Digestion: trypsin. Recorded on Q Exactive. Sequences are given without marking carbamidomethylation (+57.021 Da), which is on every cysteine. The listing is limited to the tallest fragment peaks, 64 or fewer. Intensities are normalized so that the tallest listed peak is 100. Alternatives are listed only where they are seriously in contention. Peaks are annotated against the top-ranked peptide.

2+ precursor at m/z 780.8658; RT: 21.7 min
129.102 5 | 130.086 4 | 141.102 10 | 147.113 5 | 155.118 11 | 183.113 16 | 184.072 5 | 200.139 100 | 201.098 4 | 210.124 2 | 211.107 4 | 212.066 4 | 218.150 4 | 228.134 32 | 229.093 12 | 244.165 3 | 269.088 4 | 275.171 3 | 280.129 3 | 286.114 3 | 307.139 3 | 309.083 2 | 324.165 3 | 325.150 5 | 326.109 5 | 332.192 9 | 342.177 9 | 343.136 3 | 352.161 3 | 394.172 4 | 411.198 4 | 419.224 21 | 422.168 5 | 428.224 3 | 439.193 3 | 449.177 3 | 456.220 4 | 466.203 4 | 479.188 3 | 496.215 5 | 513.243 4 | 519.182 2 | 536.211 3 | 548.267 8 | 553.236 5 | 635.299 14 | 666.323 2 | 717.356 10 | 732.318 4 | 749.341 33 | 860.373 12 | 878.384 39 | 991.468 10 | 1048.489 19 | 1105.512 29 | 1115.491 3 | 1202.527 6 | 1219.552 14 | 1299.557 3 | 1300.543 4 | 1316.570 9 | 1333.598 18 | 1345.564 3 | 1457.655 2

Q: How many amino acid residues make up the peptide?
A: 16 residues long.

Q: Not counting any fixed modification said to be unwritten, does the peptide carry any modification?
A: No reportable modification.

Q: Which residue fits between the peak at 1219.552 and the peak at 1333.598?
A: With a residue mass of 114.043, asparagine (N) matches the gap of 114.046.

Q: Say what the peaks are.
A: 147.113 y1; 218.150 y2; 275.171 y3; 332.192 y4; 419.224 y5; 548.267 y6; 635.299 y7; 749.341 y8; 878.384 y9; 991.468 y10; 1048.489 y11; 1105.512 y12; 1219.552 y13; 1333.598 y14; 228.134 b2; 342.177 b3; 456.220 b4; 513.243 b5; 129.102 y1-H2O; 130.086 y1-NH3; 732.318 y8-NH3; 860.373 y9-H2O; 1202.527 y13-NH3; 1316.570 y14-NH3; 210.124 b2-H2O; 211.107 b2-NH3; 324.165 b3-H2O; 325.150 b3-NH3; 439.193 b4-NH3; 496.215 b5-NH3; 553.236 b6-NH3; 666.323 b7-NH3; 200.139 a2; 428.224 a4; 201.098 internal NN-CO; 229.093 internal NN; 286.114 internal NNG; 343.136 internal NNGG

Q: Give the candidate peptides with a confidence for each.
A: NINNGGLENSESGGAK
Match confidence: 99%
Also possible: -

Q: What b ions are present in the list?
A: b2, b3, b4 and b5.

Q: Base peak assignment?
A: For m/z 200.139, the assignment is a2: the first 2 residues (NI), charge 1+, minus CO.

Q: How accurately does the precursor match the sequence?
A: The mass error is -0.3 ppm, as the calculated m/z is 780.8661.